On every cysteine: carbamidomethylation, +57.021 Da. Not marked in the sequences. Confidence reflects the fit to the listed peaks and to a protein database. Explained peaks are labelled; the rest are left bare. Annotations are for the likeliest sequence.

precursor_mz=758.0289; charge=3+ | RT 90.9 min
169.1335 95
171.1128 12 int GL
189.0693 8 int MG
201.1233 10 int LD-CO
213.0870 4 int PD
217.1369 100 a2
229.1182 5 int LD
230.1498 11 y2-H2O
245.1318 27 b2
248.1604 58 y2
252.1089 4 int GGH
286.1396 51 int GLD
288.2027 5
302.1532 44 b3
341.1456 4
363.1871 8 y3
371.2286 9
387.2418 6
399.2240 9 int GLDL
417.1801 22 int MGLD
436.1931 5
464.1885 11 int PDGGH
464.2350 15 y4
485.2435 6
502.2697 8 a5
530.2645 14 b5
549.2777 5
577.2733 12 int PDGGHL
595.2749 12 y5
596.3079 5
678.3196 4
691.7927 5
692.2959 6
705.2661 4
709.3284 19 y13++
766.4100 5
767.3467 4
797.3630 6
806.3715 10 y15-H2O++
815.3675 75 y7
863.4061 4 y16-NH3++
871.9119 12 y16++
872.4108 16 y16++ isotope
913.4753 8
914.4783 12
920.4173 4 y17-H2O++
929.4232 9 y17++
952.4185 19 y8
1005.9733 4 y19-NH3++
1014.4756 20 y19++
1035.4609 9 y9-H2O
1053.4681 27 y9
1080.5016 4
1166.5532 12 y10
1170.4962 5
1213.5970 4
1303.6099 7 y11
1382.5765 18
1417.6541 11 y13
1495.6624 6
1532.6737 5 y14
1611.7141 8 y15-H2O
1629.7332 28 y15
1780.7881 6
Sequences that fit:
#1 IMGLDLPDGGHLTHGYMTDTK: confident
Calculated mass: 2271.0664 Da
Bond coverage: 16 of 20
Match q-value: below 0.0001
Source protein: glycine hydroxymethyltransferase (LOC127377667, A0A8C4H5R4)
Position in protein: 191-211
Taxon: Dicentrarchus labrax

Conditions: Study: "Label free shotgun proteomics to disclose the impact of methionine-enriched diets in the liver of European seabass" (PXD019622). The sample was taken from Dicentrarchus labrax. The sample: material: liver; time: 85 days of feeding. Protein cleavage by trypsin. Data were collected on Q Exactive.